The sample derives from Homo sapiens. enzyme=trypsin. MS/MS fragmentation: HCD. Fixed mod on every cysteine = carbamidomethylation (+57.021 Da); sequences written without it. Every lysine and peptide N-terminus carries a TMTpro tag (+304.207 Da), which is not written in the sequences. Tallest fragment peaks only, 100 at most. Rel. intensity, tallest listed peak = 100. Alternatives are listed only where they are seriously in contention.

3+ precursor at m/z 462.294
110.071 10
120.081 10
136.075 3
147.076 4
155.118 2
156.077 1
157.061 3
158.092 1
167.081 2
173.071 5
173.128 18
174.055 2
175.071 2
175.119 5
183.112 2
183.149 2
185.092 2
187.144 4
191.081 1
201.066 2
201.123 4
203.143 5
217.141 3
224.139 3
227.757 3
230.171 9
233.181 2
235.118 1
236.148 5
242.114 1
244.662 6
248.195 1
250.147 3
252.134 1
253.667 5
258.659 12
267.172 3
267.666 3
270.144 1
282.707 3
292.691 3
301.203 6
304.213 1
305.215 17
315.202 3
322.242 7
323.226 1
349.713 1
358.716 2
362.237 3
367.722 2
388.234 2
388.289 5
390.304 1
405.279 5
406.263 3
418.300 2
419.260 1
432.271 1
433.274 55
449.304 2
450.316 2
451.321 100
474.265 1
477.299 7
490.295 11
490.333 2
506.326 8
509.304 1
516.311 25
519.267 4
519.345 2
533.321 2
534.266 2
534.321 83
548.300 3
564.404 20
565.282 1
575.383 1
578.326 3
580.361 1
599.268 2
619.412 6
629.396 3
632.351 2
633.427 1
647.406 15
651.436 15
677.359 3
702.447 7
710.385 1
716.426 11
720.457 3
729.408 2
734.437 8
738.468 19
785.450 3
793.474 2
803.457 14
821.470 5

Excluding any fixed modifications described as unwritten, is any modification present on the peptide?
No, nothing to report.

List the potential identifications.
QTLSSLK, 0.99

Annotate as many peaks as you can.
{"451.321": "y1", "564.404": "y2", "282.707": "y2++", "651.436": "y3", "738.468": "y4", "433.274": "b1", "534.321": "b2", "647.406": "b3", "734.437": "b4", "821.470": "b5", "633.427": "y3-H2O", "720.457": "y4-H2O", "516.311": "b2-H2O", "629.396": "b3-H2O", "716.426": "b4-H2O", "803.457": "b5-H2O", "405.279": "a1", "506.326": "a2", "619.412": "a3", "793.474": "a5", "147.076": "internal SS-CO", "157.061": "internal SS-H2O", "173.128": "internal LS-CO", "175.071": "internal SS", "183.112": "internal LS-H2O", "201.123": "internal LS", "305.215": "whole tag"}

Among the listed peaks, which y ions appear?
y1, y2, y3 and y4.

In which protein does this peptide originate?
N-acylneuraminate cytidylyltransferase (CMAS, Q8NFW8), residues 332 to 338.